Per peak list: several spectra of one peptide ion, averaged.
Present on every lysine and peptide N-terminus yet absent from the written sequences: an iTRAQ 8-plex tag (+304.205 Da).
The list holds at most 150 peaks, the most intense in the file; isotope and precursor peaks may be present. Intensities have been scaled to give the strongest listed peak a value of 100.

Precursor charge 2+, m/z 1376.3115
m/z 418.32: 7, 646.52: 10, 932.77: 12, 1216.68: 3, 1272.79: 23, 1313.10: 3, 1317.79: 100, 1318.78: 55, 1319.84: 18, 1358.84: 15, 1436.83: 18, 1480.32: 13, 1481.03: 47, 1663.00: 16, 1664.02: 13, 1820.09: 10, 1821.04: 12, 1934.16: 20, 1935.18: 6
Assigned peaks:
  932.77 y6
  1663.00 y12
  418.32 b1 +L
  1317.79 b9
  1481.03 b10 +Y
  1820.09 b13 +PIE
  1318.78 b9 isotope
  1664.02 y12 isotope
  1821.04 b13 isotope
ID: LVQPTFVLDYPIEISPLAK
Posterior probability: 90%
Formula: C117[13C]14H211N27[15N]2O34 | Monoisotopic mass: 2750.6084 Da | Cleavages seen: 5 of 18 | Taxon: Arabidopsis thaliana

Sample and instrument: Material from Arabidopsis thaliana was analysed. Fragmentation was carried out by CID. Expect fragment mass errors of up to 0.5 m/z.